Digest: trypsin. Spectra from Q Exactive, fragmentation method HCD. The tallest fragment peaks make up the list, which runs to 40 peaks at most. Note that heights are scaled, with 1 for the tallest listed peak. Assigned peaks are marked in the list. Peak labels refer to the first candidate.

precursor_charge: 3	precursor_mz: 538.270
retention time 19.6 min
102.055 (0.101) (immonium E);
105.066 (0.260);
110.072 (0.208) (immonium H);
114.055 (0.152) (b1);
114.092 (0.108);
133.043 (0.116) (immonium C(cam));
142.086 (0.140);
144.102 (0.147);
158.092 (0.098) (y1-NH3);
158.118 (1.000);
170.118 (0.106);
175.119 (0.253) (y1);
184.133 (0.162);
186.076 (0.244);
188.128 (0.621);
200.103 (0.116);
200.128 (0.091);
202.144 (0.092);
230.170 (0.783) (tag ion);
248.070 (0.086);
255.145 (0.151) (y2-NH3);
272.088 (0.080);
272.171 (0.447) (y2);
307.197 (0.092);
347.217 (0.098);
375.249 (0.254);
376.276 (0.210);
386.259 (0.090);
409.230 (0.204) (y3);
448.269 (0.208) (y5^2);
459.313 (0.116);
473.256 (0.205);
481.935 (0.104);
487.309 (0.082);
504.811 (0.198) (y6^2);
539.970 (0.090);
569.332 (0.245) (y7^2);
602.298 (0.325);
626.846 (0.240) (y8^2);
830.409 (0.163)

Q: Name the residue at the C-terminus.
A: Arginine, R.

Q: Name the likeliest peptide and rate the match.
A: [+42.0106]-ASC[+57.0215]DEIK[+229.1629]EHPR
Confidence: 99%